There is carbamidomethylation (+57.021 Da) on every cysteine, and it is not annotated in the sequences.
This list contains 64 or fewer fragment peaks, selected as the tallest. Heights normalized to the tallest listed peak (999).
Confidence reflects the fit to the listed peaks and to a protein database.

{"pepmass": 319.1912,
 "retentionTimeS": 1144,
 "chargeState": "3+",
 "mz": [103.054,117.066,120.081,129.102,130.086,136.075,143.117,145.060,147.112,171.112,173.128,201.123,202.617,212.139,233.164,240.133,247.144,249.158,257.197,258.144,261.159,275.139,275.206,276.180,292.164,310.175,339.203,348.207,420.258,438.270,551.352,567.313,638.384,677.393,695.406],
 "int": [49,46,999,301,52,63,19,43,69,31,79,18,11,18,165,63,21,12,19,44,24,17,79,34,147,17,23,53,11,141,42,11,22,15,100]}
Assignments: y_1 = 147.112, y_2 = 275.206, y_3 = 438.270, y_4 = 551.352, y_4 2+ = 276.180, y_5 = 638.384, y_6 = 695.406, y_6 2+ = 348.207, b_2 = 261.159, y_1-H2O = 129.102, y_1-NH3 = 130.086, y_2-H2O = 257.197, y_3-H2O = 420.258, y_6-H2O = 677.393, y_6-H2O 2+ = 339.203, a_2 = 233.164, internal-GS-CO = 117.066, internal-IG-CO = 143.117, internal-GS = 145.060, internal-IG = 171.112, internal-SI-CO = 173.128, internal-SI = 201.123, internal-IGS-H2O = 240.133, internal-IGS = 258.144, internal-YK = 292.164, Imm-F = 120.081, Imm-Y = 136.075
Likeliest peptide: FIGSIYKK 99%
PTMs: none
Chemical formula: C47H74N10O11
Calculated monoisotopic mass: 954.5539 Da
Precursor mass error: -2.2 ppm
Intensity explained: 95%
Protein match: ferroxidase (cp, A0A1S3KL83)
Position in protein: 828-835
Organism: Salmo salar
Measured neutral mass: 954.552 Da
Order not fixed by the main ion series: F1-I2

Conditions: Derived from Salmo salar. The sample: material: blood serum. The digestion used trypsin. How were the spectra acquired? On Q Exactive, using HCD.